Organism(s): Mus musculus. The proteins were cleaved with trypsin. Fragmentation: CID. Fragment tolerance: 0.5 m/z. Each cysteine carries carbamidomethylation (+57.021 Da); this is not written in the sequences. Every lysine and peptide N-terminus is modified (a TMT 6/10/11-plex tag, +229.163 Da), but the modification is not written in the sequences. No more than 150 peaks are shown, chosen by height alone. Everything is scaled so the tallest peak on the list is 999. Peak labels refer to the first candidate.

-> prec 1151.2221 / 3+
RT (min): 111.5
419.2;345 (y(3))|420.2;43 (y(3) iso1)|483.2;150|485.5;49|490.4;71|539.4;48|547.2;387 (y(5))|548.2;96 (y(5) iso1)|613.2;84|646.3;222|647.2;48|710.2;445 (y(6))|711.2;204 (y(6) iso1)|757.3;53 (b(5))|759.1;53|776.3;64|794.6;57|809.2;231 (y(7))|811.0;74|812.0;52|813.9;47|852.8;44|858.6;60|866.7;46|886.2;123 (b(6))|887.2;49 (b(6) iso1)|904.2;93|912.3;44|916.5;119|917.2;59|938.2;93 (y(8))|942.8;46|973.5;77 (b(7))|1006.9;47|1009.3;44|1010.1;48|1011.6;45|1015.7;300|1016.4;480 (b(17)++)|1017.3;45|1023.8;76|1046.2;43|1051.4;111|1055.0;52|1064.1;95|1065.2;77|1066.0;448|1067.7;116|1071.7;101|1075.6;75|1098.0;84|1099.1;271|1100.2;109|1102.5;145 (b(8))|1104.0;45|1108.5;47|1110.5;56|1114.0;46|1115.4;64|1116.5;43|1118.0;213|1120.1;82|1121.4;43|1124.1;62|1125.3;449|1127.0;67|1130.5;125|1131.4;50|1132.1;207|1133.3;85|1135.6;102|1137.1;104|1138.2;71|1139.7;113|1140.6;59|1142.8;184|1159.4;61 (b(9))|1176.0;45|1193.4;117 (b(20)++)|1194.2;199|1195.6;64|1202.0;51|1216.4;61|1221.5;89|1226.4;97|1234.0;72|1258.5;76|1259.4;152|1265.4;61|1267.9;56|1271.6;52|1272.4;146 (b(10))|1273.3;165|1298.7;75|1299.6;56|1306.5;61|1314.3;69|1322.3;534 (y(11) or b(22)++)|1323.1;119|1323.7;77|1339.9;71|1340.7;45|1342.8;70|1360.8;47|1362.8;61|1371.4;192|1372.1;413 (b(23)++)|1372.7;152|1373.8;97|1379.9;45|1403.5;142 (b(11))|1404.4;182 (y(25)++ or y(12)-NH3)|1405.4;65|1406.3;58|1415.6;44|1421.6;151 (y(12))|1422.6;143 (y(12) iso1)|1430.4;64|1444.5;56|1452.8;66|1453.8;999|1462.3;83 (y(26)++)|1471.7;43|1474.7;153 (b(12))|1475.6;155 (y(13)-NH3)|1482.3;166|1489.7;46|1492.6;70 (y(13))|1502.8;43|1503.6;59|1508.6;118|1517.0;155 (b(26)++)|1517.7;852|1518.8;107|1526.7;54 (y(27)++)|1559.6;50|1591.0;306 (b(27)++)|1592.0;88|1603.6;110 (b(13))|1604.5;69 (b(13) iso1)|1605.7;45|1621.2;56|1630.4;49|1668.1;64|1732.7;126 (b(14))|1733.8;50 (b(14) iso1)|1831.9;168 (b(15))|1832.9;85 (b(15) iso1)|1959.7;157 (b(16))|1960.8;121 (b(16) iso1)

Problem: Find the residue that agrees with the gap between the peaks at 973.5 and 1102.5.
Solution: Peak-to-peak difference 129.0; matches glutamate (E), residue mass 129.0.

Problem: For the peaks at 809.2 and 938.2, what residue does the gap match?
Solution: A gap of 129.0 fits glutamate (E), residue mass 129.0.

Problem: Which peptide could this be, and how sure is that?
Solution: {"VAEDLESEGLMAEEVQAVQQQEVYGAM(+15.99)PR": "confident, 99%"}

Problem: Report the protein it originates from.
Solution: Spectrin alpha chain, non-erythrocytic 1 (Sptan1, P16546), residues 1153 to 1181.